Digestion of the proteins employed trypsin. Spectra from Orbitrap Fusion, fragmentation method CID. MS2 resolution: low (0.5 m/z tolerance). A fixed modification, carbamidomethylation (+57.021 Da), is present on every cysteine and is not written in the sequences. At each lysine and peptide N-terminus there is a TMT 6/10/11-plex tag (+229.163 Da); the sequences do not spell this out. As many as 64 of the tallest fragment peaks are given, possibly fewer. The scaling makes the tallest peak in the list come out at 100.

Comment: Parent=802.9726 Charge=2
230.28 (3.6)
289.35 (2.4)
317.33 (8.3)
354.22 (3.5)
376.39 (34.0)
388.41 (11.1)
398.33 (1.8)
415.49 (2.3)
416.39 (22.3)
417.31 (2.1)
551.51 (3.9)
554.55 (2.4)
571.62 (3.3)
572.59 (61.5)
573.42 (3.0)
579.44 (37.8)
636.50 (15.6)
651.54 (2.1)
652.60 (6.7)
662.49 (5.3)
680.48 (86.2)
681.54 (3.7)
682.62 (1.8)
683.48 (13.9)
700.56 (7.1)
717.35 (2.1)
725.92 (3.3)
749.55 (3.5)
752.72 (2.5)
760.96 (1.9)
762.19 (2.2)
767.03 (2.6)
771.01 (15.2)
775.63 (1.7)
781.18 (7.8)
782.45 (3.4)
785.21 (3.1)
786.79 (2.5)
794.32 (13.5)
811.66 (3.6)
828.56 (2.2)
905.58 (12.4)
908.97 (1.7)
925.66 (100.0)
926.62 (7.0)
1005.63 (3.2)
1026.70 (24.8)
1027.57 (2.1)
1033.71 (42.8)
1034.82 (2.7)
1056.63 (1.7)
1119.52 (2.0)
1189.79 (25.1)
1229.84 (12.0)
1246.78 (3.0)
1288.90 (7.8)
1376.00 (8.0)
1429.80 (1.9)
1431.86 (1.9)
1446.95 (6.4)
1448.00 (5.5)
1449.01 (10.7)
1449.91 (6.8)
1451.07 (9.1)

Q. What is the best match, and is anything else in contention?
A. SVYTPQQPVK (0.99)

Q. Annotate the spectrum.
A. 925.66 = y6; 680.48 = b4; 572.59 = y3; 1033.71 = b7; 579.44 = b3; 376.39 = y1; 1189.79 = y8; 1026.70 = y7; 416.39 = b2; 683.48 = y4-NH3; 794.32 = prec-H2O^2+; 905.58 = b6; 1229.84 = b9; 388.41 = a2; 317.33 = b1; 1288.90 = y9; 700.56 = y4; 926.62 = y6 13C; 652.60 = a4; 662.49 = b4-H2O; 551.51 = a3; 681.54 = b4 13C; 811.66 = y5-NH3; 749.55 = a5; 1005.63 = a7; 573.42 = y3 13C; 1034.82 = b7 13C; 289.35 = a1; 554.55 = y3-H2O; 828.56 = y5; 1027.57 = y7 13C; 417.31 = b2 13C; 398.33 = b2-H2O

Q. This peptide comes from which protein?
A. Expressed sequence AI182371 (AI182371, A2AS37), residues 141 to 150.

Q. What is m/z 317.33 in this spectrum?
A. m/z 317.33 is labelled b1, which refers to the first residue (S), charge 1+.